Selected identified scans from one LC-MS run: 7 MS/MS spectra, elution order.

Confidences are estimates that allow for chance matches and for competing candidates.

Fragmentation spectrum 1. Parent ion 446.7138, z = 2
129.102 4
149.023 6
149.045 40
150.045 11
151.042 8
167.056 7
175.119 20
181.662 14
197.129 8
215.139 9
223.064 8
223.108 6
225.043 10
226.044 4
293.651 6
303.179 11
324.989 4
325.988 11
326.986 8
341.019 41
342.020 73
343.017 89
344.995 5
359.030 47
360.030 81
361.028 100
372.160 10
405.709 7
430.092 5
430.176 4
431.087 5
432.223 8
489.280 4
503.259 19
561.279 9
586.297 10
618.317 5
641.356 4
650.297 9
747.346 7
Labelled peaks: 175.119 [y1]; 215.139 [a2]; 303.179 [y2]; 372.160 [b3-H2O]; 432.223 [y3]; 503.259 [y4]; 586.297 [y5-CH4SO]; 650.297 [y5]
Top candidate: ELM[Oxidation]AEQR - 90%
Bond coverage: 5 of 6; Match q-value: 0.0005; Protein: Alanine--tRNA ligase (alaS, P9WFW7); Residues: 428-434; Precursor neutral mass: 891.413 Da

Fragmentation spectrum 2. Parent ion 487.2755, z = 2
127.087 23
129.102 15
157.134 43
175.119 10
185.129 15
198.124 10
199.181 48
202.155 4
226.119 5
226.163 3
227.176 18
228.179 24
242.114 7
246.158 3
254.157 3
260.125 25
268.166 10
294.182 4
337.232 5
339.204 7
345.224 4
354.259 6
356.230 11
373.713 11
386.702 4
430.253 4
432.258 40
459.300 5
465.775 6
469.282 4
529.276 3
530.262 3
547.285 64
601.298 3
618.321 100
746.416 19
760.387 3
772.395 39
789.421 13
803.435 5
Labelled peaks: 175.119 [y1]; 246.158 [y2]; 803.435 [y8]
Top candidate: VAAATNSLAR - 90%
Bond coverage: 3 of 9; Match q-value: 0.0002; Protein: Probable helicase HelY (helY, P9WMR1); Residues: 697-706; Precursor neutral mass: 972.536 Da

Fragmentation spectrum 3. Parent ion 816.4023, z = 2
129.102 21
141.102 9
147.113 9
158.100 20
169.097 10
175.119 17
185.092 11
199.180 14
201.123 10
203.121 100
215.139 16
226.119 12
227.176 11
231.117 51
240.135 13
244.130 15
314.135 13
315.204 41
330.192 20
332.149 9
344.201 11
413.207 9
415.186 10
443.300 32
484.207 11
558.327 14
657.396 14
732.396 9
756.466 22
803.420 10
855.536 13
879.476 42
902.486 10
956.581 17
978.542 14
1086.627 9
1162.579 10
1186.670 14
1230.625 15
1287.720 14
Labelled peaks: 175.119 [y1]; 803.420 [y7]; 902.486 [y8]; 1230.625 [y12]
Top candidate: GLC[Carbamidomethyl]AGGDVVAVYHSAR - 90%
Bond coverage: 4 of 15; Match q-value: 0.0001; Protein: 3-hydroxyisobutyryl-CoA hydrolase (echA9, O53419); Residues: 63-78; Precursor neutral mass: 1630.790 Da
Probably mixed in: MVLTTETVVVDKPAK, charge 2, m/z 815.96; its peaks: 147.113 [y1]; 231.117 [b2]; 315.204 [y3]; 344.201 [b3]; 443.300 [y4]; 558.327 [y5]; 657.396 [y6]; 756.466 [y7]; 855.536 [y8]; 956.581 [y9]; 1186.670 [y11]; 1287.720 [y12]

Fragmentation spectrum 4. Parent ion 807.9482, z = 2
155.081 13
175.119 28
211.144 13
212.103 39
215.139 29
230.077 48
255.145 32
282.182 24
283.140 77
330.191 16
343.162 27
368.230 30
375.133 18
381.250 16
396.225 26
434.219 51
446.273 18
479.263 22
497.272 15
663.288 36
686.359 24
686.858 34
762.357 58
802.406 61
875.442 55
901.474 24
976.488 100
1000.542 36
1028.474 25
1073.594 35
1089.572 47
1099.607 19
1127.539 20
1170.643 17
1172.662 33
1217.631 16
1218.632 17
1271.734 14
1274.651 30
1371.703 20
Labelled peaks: 175.119 [y1]; 446.273 [y4]; 802.406 [y8]; 901.474 [y9]; 1000.542 [y10]; 1099.607 [y11]; 1170.643 [y12]
Top candidate: AYPLAVVVPSGDALSR - 90%
Bond coverage: 7 of 15; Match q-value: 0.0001; Protein: Carboxylic acid reductase (car, Q50631); Residues: 540-555; Precursor neutral mass: 1613.882 Da
Probably mixed in: ELPGGALTLVNDAGMR, charge 2, m/z 807.42; its peaks: 434.219 [y4]; 663.288 [y6]; 762.357 [y7]; 875.442 [y8]; 976.488 [y9]; 1089.572 [y10]; 1217.631 [y12]; 1274.651 [y13]; 1371.703 [y14]

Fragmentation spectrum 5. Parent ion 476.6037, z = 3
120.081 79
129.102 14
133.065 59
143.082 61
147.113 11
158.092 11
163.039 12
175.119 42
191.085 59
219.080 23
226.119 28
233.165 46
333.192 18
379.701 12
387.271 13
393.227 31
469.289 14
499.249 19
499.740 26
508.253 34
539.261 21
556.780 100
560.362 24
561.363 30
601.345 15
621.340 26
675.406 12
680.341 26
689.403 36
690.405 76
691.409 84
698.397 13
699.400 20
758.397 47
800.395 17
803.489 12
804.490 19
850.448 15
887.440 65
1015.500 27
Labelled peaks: 158.092 [y1-NH3]; 175.119 [y1]; 387.271 [y3]; 469.289 [b5]; 800.395 [b8]
Top candidate: RAGIAESDLQVIR - 90%
Bond coverage: 4 of 12; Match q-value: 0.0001; Protein: Phosphate ABC transporter substrate-binding protein (Rv1680, O33182); Residues: 134-146; Precursor neutral mass: 1426.789 Da
Probably mixed in: SMVPQEHLDFAR, charge 3, m/z 477.23; its peaks: 219.080 [b2]; 393.227 [y3]; 508.253 [y4]; 621.340 [y5]; 758.397 [y6]; 887.440 [y7]; 1015.500 [y8]

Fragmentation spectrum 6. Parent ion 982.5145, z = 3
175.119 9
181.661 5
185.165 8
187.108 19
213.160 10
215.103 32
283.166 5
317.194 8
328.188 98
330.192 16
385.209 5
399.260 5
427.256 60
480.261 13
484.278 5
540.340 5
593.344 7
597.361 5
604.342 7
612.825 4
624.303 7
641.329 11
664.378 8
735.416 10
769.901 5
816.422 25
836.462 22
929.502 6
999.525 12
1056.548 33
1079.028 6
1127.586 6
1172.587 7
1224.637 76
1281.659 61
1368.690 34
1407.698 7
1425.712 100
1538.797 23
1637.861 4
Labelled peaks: 175.119 [y1]; 604.342 [y6]; 624.303 [b6-NH3]; 641.329 [b6]; 735.416 [y14^2]; 816.422 [y8]; 929.502 [y9]; 1172.587 [y11]
Top candidate: QADINVPSPPATPSTALLDQLPDTGLSAR - 90%
Bond coverage: 7 of 28; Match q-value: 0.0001; Protein: Uncharacterized protein Rv2102 (Rv2102, O53500); Residues: 225-253; Precursor neutral mass: 2944.522 Da
Probably mixed in: DVIVIGSGPAGYTAALYAAR, charge 2, m/z 983.03; its peaks: 215.103 [b2]; 317.194 [y3]; 328.188 [b3]; 427.256 [b4]; 540.340 [b5]; 593.344 [y5]; 597.361 [b6]; 664.378 [y6]; 836.462 [y8]; 999.525 [y9]; 1056.548 [y10]; 1127.586 [y11]; 1224.637 [y12]; 1281.659 [y13]; 1368.690 [y14]; 1425.712 [y15]; 1538.797 [y16]; 1637.861 [y17]

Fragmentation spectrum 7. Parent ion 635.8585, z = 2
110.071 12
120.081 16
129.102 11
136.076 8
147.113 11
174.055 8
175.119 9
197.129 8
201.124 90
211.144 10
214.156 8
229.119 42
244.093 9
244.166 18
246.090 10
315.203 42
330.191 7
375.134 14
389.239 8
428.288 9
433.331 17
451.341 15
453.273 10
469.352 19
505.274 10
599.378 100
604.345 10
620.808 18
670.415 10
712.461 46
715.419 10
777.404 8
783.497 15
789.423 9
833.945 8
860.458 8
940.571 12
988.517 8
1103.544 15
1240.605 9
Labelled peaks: 129.102 [y1-H2O]; 147.113 [y1]; 201.124 [y2-NH3]; 246.090 [b2]; 315.203 [y3]; 375.134 [b3]; 428.288 [y4]; 453.273 [internal EILP]; 670.415 [y6]; 783.497 [y7]
Top candidate: MNELLEILPAK - 99%
Bond coverage: 7 of 10; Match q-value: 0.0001; Protein: ECF RNA polymerase sigma factor SigD (sigD, P9WGG9); Residues: 151-161; Precursor neutral mass: 1269.702 Da
Probably mixed in: QLISLIHDQANAVQTTR, charge 3, m/z 636.68; its peaks: 175.119 [y1]; 505.274 [y4]; 604.345 [y5]; 789.423 [y7]; 860.458 [y8]; 988.517 [y9]; 1103.544 [y10]; 1240.605 [y11]

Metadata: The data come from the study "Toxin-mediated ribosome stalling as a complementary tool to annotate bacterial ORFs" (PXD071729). The sample originates from Mycobacterium tuberculosis H37Rv. The digesting enzyme was trypsin. Note that the instrument was Orbitrap Eclipse.